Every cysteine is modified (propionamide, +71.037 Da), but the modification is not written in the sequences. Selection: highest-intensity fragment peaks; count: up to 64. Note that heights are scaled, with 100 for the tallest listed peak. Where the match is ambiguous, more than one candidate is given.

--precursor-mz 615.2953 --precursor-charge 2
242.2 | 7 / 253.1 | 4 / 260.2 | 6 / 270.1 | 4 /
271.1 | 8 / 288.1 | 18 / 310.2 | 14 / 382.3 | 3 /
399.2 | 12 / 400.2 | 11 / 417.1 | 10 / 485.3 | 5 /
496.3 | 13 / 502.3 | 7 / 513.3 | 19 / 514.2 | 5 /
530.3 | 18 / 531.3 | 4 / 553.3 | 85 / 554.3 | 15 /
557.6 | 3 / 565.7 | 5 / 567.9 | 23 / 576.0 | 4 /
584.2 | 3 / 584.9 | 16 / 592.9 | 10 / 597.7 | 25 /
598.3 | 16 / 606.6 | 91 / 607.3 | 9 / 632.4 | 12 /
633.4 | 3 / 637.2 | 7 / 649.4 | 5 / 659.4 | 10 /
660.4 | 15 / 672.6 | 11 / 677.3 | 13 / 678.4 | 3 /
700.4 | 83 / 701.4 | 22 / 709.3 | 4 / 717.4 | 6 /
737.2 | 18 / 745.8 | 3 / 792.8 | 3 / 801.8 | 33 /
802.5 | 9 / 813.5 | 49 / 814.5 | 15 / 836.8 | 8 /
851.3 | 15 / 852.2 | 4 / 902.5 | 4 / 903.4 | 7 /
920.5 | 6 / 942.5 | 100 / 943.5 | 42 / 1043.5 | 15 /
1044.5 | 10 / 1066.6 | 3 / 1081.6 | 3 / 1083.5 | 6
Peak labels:
310.2,y2
496.3,y4
553.3,y5
700.4,y6
813.5,y7
942.5,y8
1043.5,y9
288.1,b2
417.1,b3
530.3,b4
677.3,b5
920.5,b8
1083.5,b9
270.1,b2-H2O
399.2,b3-H2O
659.4,b5-H2O
717.4,b6-NH3
902.5,b8-H2O
903.4,b8-NH3
260.2,a2
502.3,a4
649.4,a5
513.3,b4-NH3 or y9-H2O++
606.6,p-H2O++
531.3,b4 M+1
554.3,y5 M+1
678.4,b5 M+1
701.4,y6 M+1
814.5,y7 M+1
943.5,y8 M+1
1044.5,y9 M+1
Interpretation: WTELFGGEYK (prob. 0.99)
Formula: C59H80N12O17; Calculated monoisotopic mass: 1228.5764 Da; Share of listed intensity explained: 70%

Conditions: The digesting enzyme was trypsin. How were the spectra acquired? On LTQ Orbitrap Velos, using CID. Fragments were measured at unit resolution, so match them within 0.5 m/z.